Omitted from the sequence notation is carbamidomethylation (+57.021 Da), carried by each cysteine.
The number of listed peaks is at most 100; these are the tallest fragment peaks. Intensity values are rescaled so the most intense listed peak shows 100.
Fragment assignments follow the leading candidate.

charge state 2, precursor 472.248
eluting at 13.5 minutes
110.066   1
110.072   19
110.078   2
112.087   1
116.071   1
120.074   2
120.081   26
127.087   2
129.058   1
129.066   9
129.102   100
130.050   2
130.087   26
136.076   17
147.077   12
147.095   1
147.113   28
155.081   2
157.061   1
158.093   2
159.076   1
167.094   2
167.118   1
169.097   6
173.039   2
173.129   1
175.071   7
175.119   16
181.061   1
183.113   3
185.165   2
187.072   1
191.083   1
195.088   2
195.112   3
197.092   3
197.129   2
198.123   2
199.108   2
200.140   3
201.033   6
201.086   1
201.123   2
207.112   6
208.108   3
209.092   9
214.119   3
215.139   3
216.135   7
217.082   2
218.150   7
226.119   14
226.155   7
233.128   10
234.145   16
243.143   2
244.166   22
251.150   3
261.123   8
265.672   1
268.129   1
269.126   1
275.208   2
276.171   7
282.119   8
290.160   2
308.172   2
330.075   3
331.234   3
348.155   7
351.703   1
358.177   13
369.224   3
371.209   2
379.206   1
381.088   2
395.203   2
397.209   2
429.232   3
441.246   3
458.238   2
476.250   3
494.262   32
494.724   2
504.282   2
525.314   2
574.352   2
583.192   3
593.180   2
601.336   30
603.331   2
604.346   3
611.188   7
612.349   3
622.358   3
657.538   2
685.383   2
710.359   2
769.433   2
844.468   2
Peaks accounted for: 129.102 -> y1-H2O; 494.262 -> y4; 147.113 -> y1; 130.087 -> y1-NH3; 120.081 -> imm F; 136.076 -> imm Y; 234.145 -> y2; 147.077 -> a2; 216.135 -> y2-H2O; 348.155 -> PYS internal; 175.071 -> b2; 476.250 -> y4-H2O; 622.358 -> y5; 604.346 -> y5-H2O; 397.209 -> y3; 769.433 -> y6; 710.359 -> b6; 157.061 -> b2-H2O
Top hit: SSFKPYSK
Reliability: very high, 99%
Modifications: none; Elemental formula: C44H66N10O13; Theoretical neutral mass: 942.4811 Da; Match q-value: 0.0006; Neutral mass: 942.481 Da; Order not fixed by the main ion series: none

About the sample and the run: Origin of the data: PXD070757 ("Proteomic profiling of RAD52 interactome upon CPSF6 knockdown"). Biological source: Homo sapiens. Experimental condition: strain: HEK293T; material: cells; genotype: control shRNA; extract: anti-FLAG immunoprecipitation. Proteins were subjected to digestion with trypsin. Setup: Q Exactive, HCD.